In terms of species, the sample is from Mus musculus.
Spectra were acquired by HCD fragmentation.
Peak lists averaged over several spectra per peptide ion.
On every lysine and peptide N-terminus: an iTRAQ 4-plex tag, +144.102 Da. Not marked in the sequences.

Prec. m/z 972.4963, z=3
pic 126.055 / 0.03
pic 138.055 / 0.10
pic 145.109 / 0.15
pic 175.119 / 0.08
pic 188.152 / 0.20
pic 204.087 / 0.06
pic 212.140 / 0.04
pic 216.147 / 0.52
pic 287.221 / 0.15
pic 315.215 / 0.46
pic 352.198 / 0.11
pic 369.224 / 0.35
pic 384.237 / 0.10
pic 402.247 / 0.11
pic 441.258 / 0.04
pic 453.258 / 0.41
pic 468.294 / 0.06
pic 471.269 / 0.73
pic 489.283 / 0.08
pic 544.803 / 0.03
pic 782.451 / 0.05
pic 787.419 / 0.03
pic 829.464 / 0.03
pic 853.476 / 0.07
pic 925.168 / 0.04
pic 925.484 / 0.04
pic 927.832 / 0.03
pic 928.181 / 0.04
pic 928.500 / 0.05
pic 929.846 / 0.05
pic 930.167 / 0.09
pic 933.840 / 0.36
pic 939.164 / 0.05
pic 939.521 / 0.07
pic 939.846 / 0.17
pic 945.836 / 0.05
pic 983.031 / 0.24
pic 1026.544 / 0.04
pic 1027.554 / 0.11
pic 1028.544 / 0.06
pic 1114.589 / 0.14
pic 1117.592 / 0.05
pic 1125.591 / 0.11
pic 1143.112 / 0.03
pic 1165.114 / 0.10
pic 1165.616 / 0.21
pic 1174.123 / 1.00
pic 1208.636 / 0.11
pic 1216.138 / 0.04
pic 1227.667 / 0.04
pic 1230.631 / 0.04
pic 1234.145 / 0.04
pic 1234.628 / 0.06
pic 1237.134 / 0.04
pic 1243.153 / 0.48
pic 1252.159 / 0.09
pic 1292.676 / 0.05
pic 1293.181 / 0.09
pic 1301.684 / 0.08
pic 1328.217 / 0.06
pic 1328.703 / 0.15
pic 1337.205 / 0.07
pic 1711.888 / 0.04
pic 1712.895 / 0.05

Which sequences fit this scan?
* AVSS[Phospho]PPTSPRPGSAATISSSASNIVPPR (probable)

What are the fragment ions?
mz,ion
175.119,y1
369.224,y3
468.294,y4
782.451,y7
1027.554,y10
1114.589,y11
1227.667,y12
1328.703,y13
1711.888,y18
983.031,y20++
1026.544,y21++
1125.591,y23++
1174.123,y24++
216.147,b1
315.215,b2
402.247,b3
352.198,y3-NH3
1165.114,y24-H2O++
1165.616,y24-NH3++
1208.636,y25-H3PO4++
1252.159,y26-H3PO4++
384.237,b3-H2O
471.269,b4-H3PO4
188.152,a1
287.221,a2
939.846,p-H3PO4+++
145.109,cleaved tag
1028.544,y10 M+1
1712.895,y18 M+1

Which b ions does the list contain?
b1, b2 and b3.

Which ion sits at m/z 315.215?
m/z 315.215 is due to b2, that is, the first 2 residues (AV), charge 1+.

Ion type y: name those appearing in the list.
y1, y3, y4, y7, y10, y11, y12, y13, y18, y20, y21, y23 and y24.